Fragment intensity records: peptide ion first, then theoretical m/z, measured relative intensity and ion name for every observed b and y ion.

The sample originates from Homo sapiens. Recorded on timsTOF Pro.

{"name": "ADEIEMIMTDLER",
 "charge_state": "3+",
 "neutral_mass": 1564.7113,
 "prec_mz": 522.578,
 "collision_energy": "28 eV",
 "peak_mz": [764.361,689.281,633.320,532.273,417.246,316.114],
 "rel_int": [100,71,67,59,32,67],
 "assignment": ["y6","b6","y5","y4","y3","b3"]}

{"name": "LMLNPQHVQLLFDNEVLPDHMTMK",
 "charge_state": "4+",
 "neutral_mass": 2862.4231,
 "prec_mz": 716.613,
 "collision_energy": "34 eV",
 "peak_mz": [1434.793,1174.640,1071.533,972.464,946.490,859.380,845.402,834.429,775.413,762.327,715.326,697.370,647.300,600.791,587.824,531.282,510.241,486.736,472.259,430.194,379.201,324.154,245.132],
 "rel_int": [23,22,19,39,51,100,51,34,26,27,18,24,25,50,30,46,21,91,36,54,42,34,60],
 "assignment": ["b12","b10","y9","y8","b16^2","y7","y14^2","b7","b13^2","y6","y12^2","b6","y5","y10^2","b10^2","b9^2","y4","y8^2","b4","y7^2","y3","y5^2","b2"]}

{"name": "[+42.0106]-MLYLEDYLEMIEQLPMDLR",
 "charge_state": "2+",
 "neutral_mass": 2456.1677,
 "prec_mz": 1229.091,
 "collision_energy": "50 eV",
 "peak_mz": [744.407,692.332,631.323,563.290,450.206],
 "rel_int": [59,96,100,73,99],
 "assignment": ["y6","b5","y5","b4","b3"]}

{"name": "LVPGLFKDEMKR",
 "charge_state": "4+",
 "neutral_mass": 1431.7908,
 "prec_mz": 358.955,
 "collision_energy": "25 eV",
 "peak_mz": [953.487,806.419,678.324,563.297,562.300,477.247,434.254,403.713,303.214],
 "rel_int": [27,33,60,63,18,57,43,100,84],
 "assignment": ["y7","y6","y5","y4","y9^2","y7^2","y3","y6^2","y2"]}

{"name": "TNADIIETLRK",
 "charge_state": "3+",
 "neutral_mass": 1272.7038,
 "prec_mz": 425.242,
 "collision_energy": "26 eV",
 "peak_mz": [987.583,872.556,759.472,757.373,646.388,529.814,517.346,515.246,494.295,436.782,416.298,402.162,303.214,287.135,259.176],
 "rel_int": [41,18,59,26,59,65,100,52,34,92,66,72,77,66,72],
 "assignment": ["y8","y7","y6","b7","y5","y9^2","y4","b5","y8^2","y7^2","y3","b4","y2","b3","y4^2"]}

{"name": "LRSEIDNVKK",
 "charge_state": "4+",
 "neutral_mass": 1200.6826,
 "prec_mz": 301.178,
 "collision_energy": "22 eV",
 "peak_mz": [714.378,603.346,488.319,486.267,270.192],
 "rel_int": [34,43,88,67,100],
 "assignment": ["b6","y5","y4","b4","b2"]}

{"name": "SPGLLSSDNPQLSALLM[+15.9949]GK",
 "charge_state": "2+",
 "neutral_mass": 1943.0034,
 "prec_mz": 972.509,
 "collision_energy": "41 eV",
 "peak_mz": [1389.704,1302.672,1073.602,976.550,871.416,848.491,757.373,735.407,648.375,577.338,555.314,468.282,464.254,355.198,351.170,242.114],
 "rel_int": [22,19,33,40,29,25,46,47,100,14,34,35,17,41,45,45],
 "assignment": ["y13","y12","y10","y9","b9","y8","b8","y7","y6","y5","b6","b5","y4","b4","y3","b3"]}

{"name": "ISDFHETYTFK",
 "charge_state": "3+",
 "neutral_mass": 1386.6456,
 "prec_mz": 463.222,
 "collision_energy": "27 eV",
 "peak_mz": [788.383,659.340,637.788,600.278,594.272,558.292,536.759,463.219,294.181],
 "rel_int": [60,52,61,32,100,65,83,71,83],
 "assignment": ["y6","y5","y10^2","b5","y9^2","y4","y8^2","b4","y2"]}

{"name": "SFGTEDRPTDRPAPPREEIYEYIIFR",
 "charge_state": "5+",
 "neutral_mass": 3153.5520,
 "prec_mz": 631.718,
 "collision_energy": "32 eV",
 "peak_mz": [1025.049,1003.525,946.999,862.954,840.461,793.348,711.419,680.318,623.329,548.355,502.266,435.271,322.187,235.108],
 "rel_int": [74,22,92,83,59,58,52,62,99,10,49,68,49,100],
 "assignment": ["y16^2","y7","y15^2","y13^2","y6","b7","y5","b12^2","y9^2","y4","y7^2","y3","y2","b2"]}